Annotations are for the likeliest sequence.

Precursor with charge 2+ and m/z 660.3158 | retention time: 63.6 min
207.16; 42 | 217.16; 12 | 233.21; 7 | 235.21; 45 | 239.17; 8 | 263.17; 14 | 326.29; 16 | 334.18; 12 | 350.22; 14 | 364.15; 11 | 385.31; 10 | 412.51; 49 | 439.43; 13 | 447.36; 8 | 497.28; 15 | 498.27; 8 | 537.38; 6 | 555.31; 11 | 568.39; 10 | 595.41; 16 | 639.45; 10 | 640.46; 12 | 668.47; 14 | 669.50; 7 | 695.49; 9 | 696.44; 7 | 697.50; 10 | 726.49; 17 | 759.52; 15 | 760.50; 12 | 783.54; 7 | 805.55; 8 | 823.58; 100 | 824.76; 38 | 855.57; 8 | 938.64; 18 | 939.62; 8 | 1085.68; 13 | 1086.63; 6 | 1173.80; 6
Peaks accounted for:
326.29 y3 +GLH
439.43 y4 +L
568.39 y5 +E
639.45 y6 +A
726.49 y7 +S
823.58 y8 +P
412.51 y8++
938.64 y9 +D
1085.68 y10 +F
235.21 b2 +FS
497.28 b4 +FD
805.55 y8-H2O
217.16 b2-H2O
207.16 a2
364.15 b3-H2O or y7++
824.76 y8 iso1
939.62 y9 iso1
1086.63 y10 iso1
First choice: FSFDPSAELGLH
Probability: 0.99
Modified residues: none | Molecular formula: C61H86N14O19 | Cleavages seen: 8 of 11 | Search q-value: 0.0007 | Species: Arabidopsis thaliana | Specificity: one end was not made by the enzyme | Stretches of unproven order: F1-S2, G10-H12

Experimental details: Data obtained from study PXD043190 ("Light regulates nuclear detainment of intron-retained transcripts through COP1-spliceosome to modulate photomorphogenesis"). Material from Arabidopsis thaliana was analysed. Digestion of the proteins employed trypsin. Instrument: Orbitrap Fusion; fragmentation: HCD. MS2 resolution: low (0.5 m/z tolerance).